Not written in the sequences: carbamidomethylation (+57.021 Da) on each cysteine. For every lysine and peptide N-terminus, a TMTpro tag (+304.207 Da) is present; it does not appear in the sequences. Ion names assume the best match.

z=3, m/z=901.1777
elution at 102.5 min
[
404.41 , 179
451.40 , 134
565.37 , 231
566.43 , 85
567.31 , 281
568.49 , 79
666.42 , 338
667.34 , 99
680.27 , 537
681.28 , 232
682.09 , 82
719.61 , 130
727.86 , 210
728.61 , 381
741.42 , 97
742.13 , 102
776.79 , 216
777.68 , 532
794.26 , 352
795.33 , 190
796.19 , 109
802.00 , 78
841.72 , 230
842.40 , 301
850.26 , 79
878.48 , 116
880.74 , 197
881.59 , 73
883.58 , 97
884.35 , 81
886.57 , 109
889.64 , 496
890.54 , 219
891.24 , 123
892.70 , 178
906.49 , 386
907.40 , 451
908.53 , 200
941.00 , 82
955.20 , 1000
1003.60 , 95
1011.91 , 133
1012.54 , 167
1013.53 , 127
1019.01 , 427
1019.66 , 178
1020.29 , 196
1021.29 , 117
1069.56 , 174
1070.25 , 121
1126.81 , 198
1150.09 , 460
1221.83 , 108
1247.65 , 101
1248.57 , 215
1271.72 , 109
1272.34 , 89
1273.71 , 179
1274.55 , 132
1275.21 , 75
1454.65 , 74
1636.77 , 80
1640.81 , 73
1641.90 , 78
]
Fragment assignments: 451.40: y1 +K, 565.37: y2 +N, 666.42: y3 +T, 794.26: y4 +Q, 907.40: y5 +I, 1454.65: y10, 727.86: y10++, 850.26: y12++ +PF, 1011.91: y15++ +PEP, 1150.09: y17++ +YL, 404.41: b1 +V, 567.31: b2 +Y, 680.27: b3 +L, 906.49: b5 +PE, 1247.65: b8 +PPF, 741.42: b10++ +PH, 776.79: b11++ +A, 1019.01: b15++, 1069.56: b16++ +T, 878.48: a5, 841.72: b12++ or y12-NH3++, 1003.60: b6 or y6-NH3, 566.43: y2 M+1, 568.49: b2 M+1, 667.34: y3 M+1, 681.28: b3 M+1, 795.33: y4 M+1, 908.53: y5 M+1
Top hit: VYLPEPPFPHAELIQTNK
Confidence: firm
Elemental formula: C115[13C]14H199N25[15N]4O33; Backbone bonds with an ion: 13 of 17; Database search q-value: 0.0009; Residues the ladder does not order: P4-E5, P7-F8, P9-H10, E12-L13

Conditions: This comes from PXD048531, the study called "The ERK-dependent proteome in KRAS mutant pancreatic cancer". Sample organism: Homo sapiens. Urea lysis, reduction/alkylation, LysC/trypsin digestion, TMTpro 16-plex labelling, high-pH RP fractionation (24 proteome fractions; Fe-NTA then TiO2 phosphoenrichment), nanoLC C18 120 min on Orbitrap Fusion Lumos, SPS-MS3 for proteome, HCD MS2 for phosphoproteome. Proteins were digested with trypsin. Fragmentation was carried out by CID, with Orbitrap Fusion Lumos as the instrument. Low-resolution MS/MS; allow 0.5 m/z on fragment masses.